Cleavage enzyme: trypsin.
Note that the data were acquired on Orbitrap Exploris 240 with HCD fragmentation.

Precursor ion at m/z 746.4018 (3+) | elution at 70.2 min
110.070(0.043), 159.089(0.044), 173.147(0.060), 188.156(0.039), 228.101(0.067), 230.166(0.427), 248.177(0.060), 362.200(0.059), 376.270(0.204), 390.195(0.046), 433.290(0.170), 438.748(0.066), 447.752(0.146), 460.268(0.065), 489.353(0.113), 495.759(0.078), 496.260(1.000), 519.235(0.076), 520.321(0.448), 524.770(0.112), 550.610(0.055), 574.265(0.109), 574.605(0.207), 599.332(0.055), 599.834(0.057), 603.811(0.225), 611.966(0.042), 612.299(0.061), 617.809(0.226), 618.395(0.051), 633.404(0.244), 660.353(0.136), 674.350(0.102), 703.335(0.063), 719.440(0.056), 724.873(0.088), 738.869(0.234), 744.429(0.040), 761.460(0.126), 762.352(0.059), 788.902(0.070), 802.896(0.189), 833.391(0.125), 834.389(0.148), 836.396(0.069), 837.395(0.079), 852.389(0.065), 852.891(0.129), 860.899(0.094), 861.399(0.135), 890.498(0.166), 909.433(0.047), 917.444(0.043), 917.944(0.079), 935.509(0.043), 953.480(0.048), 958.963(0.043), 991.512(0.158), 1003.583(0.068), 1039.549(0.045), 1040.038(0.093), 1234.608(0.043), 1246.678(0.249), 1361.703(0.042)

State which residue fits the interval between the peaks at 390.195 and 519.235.
Measured gap 129.040 versus residue mass 129.043: a match to glutamate (E).

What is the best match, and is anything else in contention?
[+229.1629]-C[+57.0215]EK[+229.1629]N[+0.9840]GWLEQISGK[+229.1629]
Confidence: 99%
Competing matches: nothing close

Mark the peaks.
- 376.27: y1
- 433.29: y2
- 520.32: y3
- 633.40: y4
- 761.46: y5
- 890.50: y6
- 1003.58: y7
- 1246.68: y9
- 1361.70: y10
- 390.20: b1
- 519.24: b2
- 438.75: b3(2+)
- 991.51: b4
- 496.26: b4(2+)
- 524.77: b5(2+)
- 1234.61: b6
- 617.81: b6(2+)
- 674.35: b7(2+)
- 738.87: b8(2+)
- 802.90: b9(2+)
- 744.43: y5-NH3
- 362.20: a1
- 159.09: W immonium
- 230.17: whole tag